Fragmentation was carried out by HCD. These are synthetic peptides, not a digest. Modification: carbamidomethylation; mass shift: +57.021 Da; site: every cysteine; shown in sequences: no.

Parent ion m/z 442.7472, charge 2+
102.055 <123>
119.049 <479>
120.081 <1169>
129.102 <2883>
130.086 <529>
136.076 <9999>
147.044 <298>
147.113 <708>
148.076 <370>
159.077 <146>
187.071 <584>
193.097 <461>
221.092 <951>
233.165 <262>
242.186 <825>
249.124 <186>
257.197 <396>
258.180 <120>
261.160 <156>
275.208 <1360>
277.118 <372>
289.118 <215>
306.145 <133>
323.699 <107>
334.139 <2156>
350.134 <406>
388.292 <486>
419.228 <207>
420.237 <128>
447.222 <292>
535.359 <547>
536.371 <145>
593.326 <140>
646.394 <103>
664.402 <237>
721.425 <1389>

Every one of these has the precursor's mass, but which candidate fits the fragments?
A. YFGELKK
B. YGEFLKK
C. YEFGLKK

Pick B, YGEFLKK. b and y ions matched in the spectrum: 4 for A, 8 for B and 4 for C.

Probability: 0.99
Annotation: {"147.113": "y1+ +K", "275.208": "y2+ +K", "388.292": "y3+ +L", "535.359": "y4+ +F", "664.402": "y5+ +E", "721.425": "y6+ +G", "221.092": "b2+ +YG", "350.134": "b3+ +E", "129.102": "y1-H2O+", "130.086": "y1-NH3+", "257.197": "y2-H2O+", "258.180": "y2-NH3+", "646.394": "y5-H2O+", "323.699": "y5-H2O++", "193.097": "a2+", "159.077": "int GE-CO", "187.071": "int GE", "233.165": "int FL-CO", "242.186": "int LK", "249.124": "int EF-CO", "261.160": "int FL", "277.118": "int EF", "334.139": "int GEF", "447.222": "int GEFL", "102.055": "immonium E", "120.081": "immonium F", "136.076": "immonium Y"}